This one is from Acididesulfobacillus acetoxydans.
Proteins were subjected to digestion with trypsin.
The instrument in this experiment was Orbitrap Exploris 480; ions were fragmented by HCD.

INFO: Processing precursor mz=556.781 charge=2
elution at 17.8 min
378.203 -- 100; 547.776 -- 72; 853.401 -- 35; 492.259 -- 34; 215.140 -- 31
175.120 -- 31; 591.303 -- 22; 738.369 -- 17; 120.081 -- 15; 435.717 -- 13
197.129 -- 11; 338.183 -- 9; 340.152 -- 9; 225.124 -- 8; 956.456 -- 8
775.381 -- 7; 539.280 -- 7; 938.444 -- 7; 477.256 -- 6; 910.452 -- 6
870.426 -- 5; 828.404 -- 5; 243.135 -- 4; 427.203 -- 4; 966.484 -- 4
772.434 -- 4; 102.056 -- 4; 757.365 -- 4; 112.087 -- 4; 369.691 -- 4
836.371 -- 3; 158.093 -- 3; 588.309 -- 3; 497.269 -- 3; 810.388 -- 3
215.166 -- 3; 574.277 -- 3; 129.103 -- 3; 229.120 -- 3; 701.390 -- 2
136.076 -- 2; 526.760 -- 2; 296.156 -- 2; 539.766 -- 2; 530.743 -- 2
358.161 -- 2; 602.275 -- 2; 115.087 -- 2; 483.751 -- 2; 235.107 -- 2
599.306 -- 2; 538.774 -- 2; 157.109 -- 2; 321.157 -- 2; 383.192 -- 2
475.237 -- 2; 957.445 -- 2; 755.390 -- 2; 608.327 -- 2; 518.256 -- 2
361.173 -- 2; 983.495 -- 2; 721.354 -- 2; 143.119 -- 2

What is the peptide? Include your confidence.
ELDFNRYR 0.99

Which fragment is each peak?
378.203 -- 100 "y5++"; 547.776 -- 72 "precursor-H2O++"; 853.401 -- 35 "y6-NH3"; 492.259 -- 34 "y7++"; 215.140 -- 31 "a2"
175.120 -- 31 "y1"; 591.303 -- 22 "y4-NH3"; 738.369 -- 17 "y5-NH3"; 120.081 -- 15 "immonium F"; 435.717 -- 13 "y6++"
197.129 -- 11 "?"; 338.183 -- 9 "y2"; 340.152 -- 9 "b3-H2O"; 225.124 -- 8 "b2-H2O"; 956.456 -- 8 "?"
775.381 -- 7 "b6"; 539.280 -- 7 "?"; 938.444 -- 7 "b7"; 477.256 -- 6 "y3-NH3"; 910.452 -- 6 "a7"
870.426 -- 5 "y6"; 828.404 -- 5 "?"; 243.135 -- 4 "b2"; 427.203 -- 4 "y6-NH3++"; 966.484 -- 4 "y7-NH3"
772.434 -- 4 "?"; 102.056 -- 4 "a1"; 757.365 -- 4 "b6-H2O"; 112.087 -- 4 "immonium R-NH3"; 369.691 -- 4 "y5-NH3++"
836.371 -- 3 "?"; 158.093 -- 3 "y1-NH3"; 588.309 -- 3 "?"; 497.269 -- 3 "?"; 810.388 -- 3 "?"
215.166 -- 3 "?"; 574.277 -- 3 "?"; 129.103 -- 3 "?"; 229.120 -- 3 "LD internal"; 701.390 -- 2 "?"
136.076 -- 2 "immonium Y"; 526.760 -- 2 "?"; 296.156 -- 2 "y4-NH3++"; 539.766 -- 2 "?"; 530.743 -- 2 "?"
358.161 -- 2 "b3"; 602.275 -- 2 "?"; 115.087 -- 2 "?"; 483.751 -- 2 "?"; 235.107 -- 2 "?"
599.306 -- 2 "?"; 538.774 -- 2 "?"; 157.109 -- 2 "y1-H2O"; 321.157 -- 2 "y2-NH3"; 383.192 -- 2 "?"
475.237 -- 2 "?"; 957.445 -- 2 "?"; 755.390 -- 2 "?"; 608.327 -- 2 "y4"; 518.256 -- 2 "?"
361.173 -- 2 "?"; 983.495 -- 2 "?"; 721.354 -- 2 "?"; 143.119 -- 2 "?"